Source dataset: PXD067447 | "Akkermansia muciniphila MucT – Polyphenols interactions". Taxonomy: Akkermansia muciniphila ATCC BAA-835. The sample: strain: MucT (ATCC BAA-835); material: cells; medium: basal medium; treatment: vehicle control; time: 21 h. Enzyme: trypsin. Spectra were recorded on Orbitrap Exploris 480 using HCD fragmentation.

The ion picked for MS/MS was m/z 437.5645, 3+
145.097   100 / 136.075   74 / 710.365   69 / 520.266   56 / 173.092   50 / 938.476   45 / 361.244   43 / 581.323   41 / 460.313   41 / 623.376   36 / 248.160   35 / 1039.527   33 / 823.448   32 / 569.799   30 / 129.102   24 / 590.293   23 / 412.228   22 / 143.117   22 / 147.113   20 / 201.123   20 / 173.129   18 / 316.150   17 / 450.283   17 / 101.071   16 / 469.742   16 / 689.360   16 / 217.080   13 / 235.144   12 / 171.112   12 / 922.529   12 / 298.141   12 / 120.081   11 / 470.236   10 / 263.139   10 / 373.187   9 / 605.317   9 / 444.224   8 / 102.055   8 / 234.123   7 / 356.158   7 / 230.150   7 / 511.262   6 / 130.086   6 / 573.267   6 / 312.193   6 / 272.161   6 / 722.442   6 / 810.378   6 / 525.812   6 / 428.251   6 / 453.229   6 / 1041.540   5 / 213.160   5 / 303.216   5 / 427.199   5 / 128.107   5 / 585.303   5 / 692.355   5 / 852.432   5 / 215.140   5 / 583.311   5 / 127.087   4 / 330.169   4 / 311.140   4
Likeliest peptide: TAVTDIEMFRK, probability 0.99
PTMs: none | Formula: C57H95N15O18S | Precursor error: +1.3 ppm | Share of listed intensity explained: 62% | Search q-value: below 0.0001
Interpreted peaks:
102.06,immonium E
120.08,immonium F
129.10,y1-H2O
130.09,y1-NH3
143.12,AV-CO internal
145.10,a2
147.11,y1
171.11,AV internal
173.09,b2
173.13,VT-CO internal
201.12,VT internal
217.08,TD internal
272.16,b3
298.14,VTD-H2O internal
303.22,y2
316.15,VTD internal
330.17,TDI internal
412.23,y6²⁺
450.28,y3
469.74,y7²⁺
511.26,y8-H2O²⁺
520.27,y8²⁺
569.80,y9²⁺
581.32,y4
583.31,b6-H2O
605.32,y10²⁺
692.36,y5-H2O
710.37,y5
823.45,y6
938.48,y7
1039.53,y8
Probably co-isolated: NFKAEVYVLTK (3+), giving y2 248.16, y3 361.24, y4 460.31, b5 590.29, y5 623.38, b6 689.36, y6 722.44, y8 922.53